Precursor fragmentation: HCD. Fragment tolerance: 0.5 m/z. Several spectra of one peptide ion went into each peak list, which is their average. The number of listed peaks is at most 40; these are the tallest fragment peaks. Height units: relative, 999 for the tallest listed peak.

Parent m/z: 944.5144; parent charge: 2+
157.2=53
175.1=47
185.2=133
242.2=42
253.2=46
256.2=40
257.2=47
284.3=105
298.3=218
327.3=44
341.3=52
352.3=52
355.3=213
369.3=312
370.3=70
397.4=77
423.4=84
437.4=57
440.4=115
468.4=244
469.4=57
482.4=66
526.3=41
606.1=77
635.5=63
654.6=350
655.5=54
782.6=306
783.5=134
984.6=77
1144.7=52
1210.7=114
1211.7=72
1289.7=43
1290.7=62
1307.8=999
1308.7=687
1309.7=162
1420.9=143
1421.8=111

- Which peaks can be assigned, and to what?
  175.1 [y1+ +R], 635.5 [y5+], 782.6 [y6+ +F], 984.6 [y8+ +SD], 1210.7 [y10+ +PE], 606.1 [y10++], 1307.8 [y11+ +P], 654.6 [y11++], 1420.9 [y12+ +L], 185.2 [b2+ +AL], 298.3 [b3+ +L], 369.3 [b4+ +A], 468.4 [b5+ +V], 256.2 [y2-H2O+], 257.2 [y2-NH3+], 1289.7 [y11-H2O+], 1290.7 [y11-NH3+], 352.3 [b4-NH3+], 341.3 [a4+], 440.4 [a5+], 370.3 [b4+ M+1], 469.4 [b5+ M+1], 783.5 [y6+ M+1], 1211.7 [y10+ M+1], 1308.7 [y11+ M+1], 1421.8 [y12+ M+1]

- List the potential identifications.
  1. ALLAVLPPESDFPYTVR, almost certain, 99%